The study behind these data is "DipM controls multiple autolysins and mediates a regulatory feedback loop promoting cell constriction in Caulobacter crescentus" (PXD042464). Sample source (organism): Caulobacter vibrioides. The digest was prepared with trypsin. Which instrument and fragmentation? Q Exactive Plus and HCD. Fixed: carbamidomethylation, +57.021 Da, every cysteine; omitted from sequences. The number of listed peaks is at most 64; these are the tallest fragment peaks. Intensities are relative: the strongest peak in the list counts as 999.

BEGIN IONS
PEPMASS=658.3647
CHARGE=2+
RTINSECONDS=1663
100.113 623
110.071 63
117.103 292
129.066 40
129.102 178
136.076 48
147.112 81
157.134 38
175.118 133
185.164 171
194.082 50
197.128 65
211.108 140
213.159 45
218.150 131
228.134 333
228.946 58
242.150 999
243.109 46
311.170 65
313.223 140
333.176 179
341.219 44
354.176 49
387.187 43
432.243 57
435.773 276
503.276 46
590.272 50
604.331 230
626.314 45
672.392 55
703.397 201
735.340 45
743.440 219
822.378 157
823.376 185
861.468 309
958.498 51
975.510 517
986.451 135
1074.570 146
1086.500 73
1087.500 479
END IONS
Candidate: QIVKAGSPTTGEK (confidence 90%)
Mods: none | Molecular formula: C56H98N16O20 | Precursor error: +0.4 ppm | Intensity explained: 32% | Source protein: Ribonuclease, CafA family (CCNA_02426, A0A0H3C9R2) | Residues: 132-144 | Species: Caulobacter vibrioides | Neutral mass: 1314.715 Da | Order taken from the database: Q1-I2, K4-T10, G11-E12
Peak identities:
ion	m/z
b2	242.150
y10	975.510
y3	333.176
y1-18	129.102
y11	1074.570
a3	313.223
y1	147.112
b3	341.219
int. SPTT	387.187